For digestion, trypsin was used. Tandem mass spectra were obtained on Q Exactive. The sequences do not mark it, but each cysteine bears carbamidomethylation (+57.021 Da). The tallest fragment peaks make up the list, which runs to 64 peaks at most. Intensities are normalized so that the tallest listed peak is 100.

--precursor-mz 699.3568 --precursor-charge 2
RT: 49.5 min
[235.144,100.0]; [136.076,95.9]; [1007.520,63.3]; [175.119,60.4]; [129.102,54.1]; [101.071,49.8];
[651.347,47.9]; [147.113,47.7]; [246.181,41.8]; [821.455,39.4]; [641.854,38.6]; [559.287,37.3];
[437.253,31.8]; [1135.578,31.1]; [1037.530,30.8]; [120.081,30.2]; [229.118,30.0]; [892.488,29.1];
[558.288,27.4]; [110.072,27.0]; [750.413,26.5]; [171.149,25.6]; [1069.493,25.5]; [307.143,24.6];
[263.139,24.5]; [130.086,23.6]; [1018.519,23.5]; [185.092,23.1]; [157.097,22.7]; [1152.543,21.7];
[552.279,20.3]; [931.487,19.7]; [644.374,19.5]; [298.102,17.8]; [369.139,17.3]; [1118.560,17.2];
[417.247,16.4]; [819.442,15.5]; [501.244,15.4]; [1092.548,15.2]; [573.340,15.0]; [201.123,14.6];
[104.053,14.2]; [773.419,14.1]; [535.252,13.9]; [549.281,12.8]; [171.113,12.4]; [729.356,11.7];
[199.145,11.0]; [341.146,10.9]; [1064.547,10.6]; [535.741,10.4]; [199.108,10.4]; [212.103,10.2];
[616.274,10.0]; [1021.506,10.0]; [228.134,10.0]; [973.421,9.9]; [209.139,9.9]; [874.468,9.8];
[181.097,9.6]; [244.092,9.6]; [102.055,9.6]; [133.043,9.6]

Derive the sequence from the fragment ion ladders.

Precursor: m/z 699.3568; charge: 2+; neutral mass: 1396.699 Da.

y ladder from the C-terminus, baseline water + proton = 19.018:
y1 175.119: +156.101 = R
y3 437.253: +262.134 = a mass that would fit V + Y
y4 552.279: +115.026 = D
y5 651.347: +99.068 = V
y6 750.413: +99.066 = V
y7 821.455: +71.042 = A
y8 892.488: +71.033 = A
y9 1007.520: +115.032 = a gap consistent with D
y10 1135.578: +128.058 = Q
MH+ minus the last y ion: 262.13 = a mass that would fit V + Y

These steps get as far as {262.13}Q{115.032}AAVVD{262.134}R, leaving the gaps open.

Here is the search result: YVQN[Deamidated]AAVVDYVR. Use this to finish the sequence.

Gap 262.13 -> YV (262.132)
Gap 115.032 -> N[Deamidated] (115.027)
Gap 262.134 -> YV (262.132)
Peptide mass: 1396.699 Da (calculated).

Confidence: firm
Fragment annotation:
101.071: immonium Q
136.076: immonium Y
171.113: internal AV
171.149: internal VV-CO
175.119: y1
199.145: internal VV
228.134: internal VQ
235.144: a2
244.092: internal QN[Deamidated]
263.139: b2
437.253: y3
535.252: y4-NH3
552.279: y4
559.287: y10-H2O^2
651.347: y5
729.356: b7-H2O
750.413: y6
821.455: y7
874.468: y8-H2O
892.488: y8
1007.520: y9
1118.560: y10-NH3
1135.578: y10